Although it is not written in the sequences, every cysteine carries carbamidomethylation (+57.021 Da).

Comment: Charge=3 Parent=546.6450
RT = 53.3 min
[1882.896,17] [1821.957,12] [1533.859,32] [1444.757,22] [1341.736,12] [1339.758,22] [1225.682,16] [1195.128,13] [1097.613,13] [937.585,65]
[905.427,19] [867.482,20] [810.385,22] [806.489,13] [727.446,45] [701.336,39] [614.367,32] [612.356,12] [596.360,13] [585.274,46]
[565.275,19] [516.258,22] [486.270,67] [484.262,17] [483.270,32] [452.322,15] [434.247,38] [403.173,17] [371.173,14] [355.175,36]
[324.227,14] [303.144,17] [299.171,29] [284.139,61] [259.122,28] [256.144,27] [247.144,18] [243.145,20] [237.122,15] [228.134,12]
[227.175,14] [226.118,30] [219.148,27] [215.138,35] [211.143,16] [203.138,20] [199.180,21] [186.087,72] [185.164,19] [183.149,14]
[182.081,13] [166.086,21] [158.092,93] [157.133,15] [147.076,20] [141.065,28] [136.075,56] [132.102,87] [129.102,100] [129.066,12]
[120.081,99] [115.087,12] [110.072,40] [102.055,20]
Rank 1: NAINKCPLLKPWAL 0.99
Molecular formula: C76H124N20O18S
Calculated mass: 1636.9123 Da
Precursor mass error: +0.5 ppm
Share of listed intensity explained: 39%
Cleavages seen: 9 of 13
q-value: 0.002
Precursor neutral mass: 1636.913 Da
Ions assigned: [(132.102, "y1"), (158.092, "a2"), (186.087, "b2"), (203.138, "y2"), (299.171, "b3"), (324.227, "int. PLL"), (355.175, "int. PWA"), (371.173, "int. CPL"), (403.173, "int. NKC"), (452.322, "int. PLLK"), (483.270, "int. KPWA"), (486.270, "y4"), (516.258, "int. INKC"), (614.367, "y5"), (701.336, "b6"), (727.446, "y6"), (937.585, "y8"), (1097.613, "y9"), (1339.758, "y11")]

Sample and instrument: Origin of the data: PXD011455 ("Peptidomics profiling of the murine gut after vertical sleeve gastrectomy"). The sample was prepared from Mus musculus. Experimental condition: extract: 80% acetonitrile supernatant, HLB solid phase extraction, reduced and alkylated peptides. There was no protease digestion in this experiment. Spectra from Q Exactive.